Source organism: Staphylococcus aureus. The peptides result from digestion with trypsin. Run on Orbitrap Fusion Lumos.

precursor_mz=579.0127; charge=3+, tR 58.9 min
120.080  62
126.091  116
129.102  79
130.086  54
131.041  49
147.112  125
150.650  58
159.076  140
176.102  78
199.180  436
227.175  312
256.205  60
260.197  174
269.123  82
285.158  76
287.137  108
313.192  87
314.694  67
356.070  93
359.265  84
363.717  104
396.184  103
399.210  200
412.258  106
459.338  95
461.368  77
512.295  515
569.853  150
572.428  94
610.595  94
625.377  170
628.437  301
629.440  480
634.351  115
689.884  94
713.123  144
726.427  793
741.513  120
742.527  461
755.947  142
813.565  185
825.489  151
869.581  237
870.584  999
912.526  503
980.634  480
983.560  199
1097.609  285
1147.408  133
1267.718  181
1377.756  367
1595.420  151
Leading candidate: LLLQK[+42.0106]NASVTILHSR (prob. 80%) / [+42.0106]-LLLQKNASVTILHSR (prob. 20%)
Same sequence; the site is what is uncertain.
Protein match: Bifunctional protein FolD (folD, Q99V34)
Neutral mass: 1734.016 Da
Annotation (top candidate): {"imm. K(ac)-NH3": 126.091, "AS internal": 159.076, "a2+": 199.180, "b2+": 227.175, "K[+42.0106]N internal": 285.158, "y5++": 313.192, "y6++": 363.717, "y3+": 399.210, "b7++": 412.258, "y4+": 512.295, "y5+": 625.377, "y11++": 634.351, "y12-NH3++": 689.884, "y6+": 726.427, "y7+": 825.489, "y8+": 912.526, "y9+": 983.560, "y10+": 1097.609, "y11+": 1267.718, "y12-H2O+": 1377.756}